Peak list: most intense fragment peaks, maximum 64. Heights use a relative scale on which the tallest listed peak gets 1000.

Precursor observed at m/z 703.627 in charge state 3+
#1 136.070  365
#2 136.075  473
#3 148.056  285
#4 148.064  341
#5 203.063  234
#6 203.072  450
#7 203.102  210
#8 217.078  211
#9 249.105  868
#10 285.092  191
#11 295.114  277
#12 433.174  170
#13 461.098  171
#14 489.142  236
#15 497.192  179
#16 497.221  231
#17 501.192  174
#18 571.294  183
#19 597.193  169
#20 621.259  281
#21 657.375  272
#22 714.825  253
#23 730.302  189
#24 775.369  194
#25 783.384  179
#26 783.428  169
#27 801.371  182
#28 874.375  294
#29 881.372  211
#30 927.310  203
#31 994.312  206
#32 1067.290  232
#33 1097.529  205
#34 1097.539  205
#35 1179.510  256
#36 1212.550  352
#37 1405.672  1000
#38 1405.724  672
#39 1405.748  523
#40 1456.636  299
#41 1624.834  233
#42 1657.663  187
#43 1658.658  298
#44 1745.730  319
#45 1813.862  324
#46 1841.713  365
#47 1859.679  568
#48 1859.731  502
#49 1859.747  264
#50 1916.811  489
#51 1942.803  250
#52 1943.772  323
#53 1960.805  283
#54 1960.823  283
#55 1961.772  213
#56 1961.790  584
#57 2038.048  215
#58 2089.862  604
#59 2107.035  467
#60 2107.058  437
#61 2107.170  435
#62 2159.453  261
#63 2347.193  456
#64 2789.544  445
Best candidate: KKVWDYNYDDESDSDTE, 0.90
Intensity explained: 19% | Backbone bonds with an ion: 7 of 16 | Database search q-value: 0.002 | Stretches of unproven order: K1-D5, Y6-Y8, D10-E11, S12-S14
Peak annotations:
Y immonium 136.075
y2 249.105
b5 657.375
y9-H2O 994.312
b8 1097.539
b9 1212.550
b11 1456.636
b14 1745.730
b16-H2O 1943.772
b16 1961.790

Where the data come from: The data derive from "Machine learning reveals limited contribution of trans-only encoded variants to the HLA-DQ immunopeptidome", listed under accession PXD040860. The material is from Homo sapiens. The peptides were measured without protease digestion. The spectra were recorded on TripleTOF 5600.